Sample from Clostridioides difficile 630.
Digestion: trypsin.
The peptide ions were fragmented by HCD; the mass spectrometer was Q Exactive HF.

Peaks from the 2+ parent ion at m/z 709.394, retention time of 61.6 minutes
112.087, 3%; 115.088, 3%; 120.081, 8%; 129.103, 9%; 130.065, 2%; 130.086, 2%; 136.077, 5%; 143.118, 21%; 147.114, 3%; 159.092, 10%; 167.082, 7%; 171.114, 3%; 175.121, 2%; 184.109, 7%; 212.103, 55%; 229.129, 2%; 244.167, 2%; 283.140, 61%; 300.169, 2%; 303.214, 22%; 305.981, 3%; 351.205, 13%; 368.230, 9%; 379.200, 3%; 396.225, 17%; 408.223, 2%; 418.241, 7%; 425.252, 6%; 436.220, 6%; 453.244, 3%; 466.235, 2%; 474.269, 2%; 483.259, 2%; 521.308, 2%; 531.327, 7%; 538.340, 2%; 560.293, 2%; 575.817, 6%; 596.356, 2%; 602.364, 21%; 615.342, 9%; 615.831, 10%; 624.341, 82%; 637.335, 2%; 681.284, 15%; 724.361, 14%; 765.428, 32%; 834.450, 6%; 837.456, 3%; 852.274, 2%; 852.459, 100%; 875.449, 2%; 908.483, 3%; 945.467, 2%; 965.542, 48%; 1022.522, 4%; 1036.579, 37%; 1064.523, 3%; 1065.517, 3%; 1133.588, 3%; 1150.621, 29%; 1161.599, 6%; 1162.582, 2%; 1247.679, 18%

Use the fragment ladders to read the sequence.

The precursor at m/z 709.394 with charge 2+ has a neutral mass of 1416.773 Da.

Start at 19.018 (water plus a proton) and follow the y series from the C-terminus:
y1 147.114: +128.096 = K
y2 303.214: +156.100 = R
y3 418.241: +115.027 = D
y4 531.327: +113.086 = L/I
y5 602.364: +71.037 = A
y6 765.428: +163.064 = Y
y7 852.459: +87.031 = S
y8 965.542: +113.083 = L/I
y9 1036.579: +71.037 = A
y10 1150.621: +114.042 = N
y11 1247.679: +97.058 = P
From the final y ion to the whole peptide (MH+): 170.10 = a mass that would fit A + V, or G + L/I

Reading the b ions from the N-terminus, with a proton (1.007) as the start:
b2 171.114: +170.107 = a mass that would fit A + V, or G + L/I
b? 453.244: +282.130 = a gap that this step does not resolve

Partial sequence: [gap 170.107]PNALSYALDRK. L stands for leucine or isoleucine, which have the same mass.

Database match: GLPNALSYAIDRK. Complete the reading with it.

170.107 Da is GL, whose residues add up to 170.106.
Calculated mass 1416.773 Da; observed 1416.773 Da.

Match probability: 99%
Assignments: y7 at 852.459; y11++ at 624.341; int(PNA) at 283.140; int(PN) at 212.103; y8 at 965.542; y9 at 1036.579; y6 at 765.428; y10 at 1150.621; y2 at 303.214; a2 at 143.118; y5 at 602.364; y11 at 1247.679; int(LPNA) at 396.225; y11-NH3++ at 615.831; y1-H2O at 129.103; y11-H2O++ at 615.342; int(PN-CO) at 184.109; y4 at 531.327; y3 at 418.241; y10++ at 575.817; a5 at 425.252; y7-H2O at 834.450; b5-NH3 at 436.220; imm Y at 136.077; y1 at 147.114; b5 at 453.244; y10-NH3 at 1133.588; imm R-NH3 at 112.087; b2 at 171.114; int(PNALS) at 483.259; y8-H2O++ at 474.269; y1-NH3 at 130.086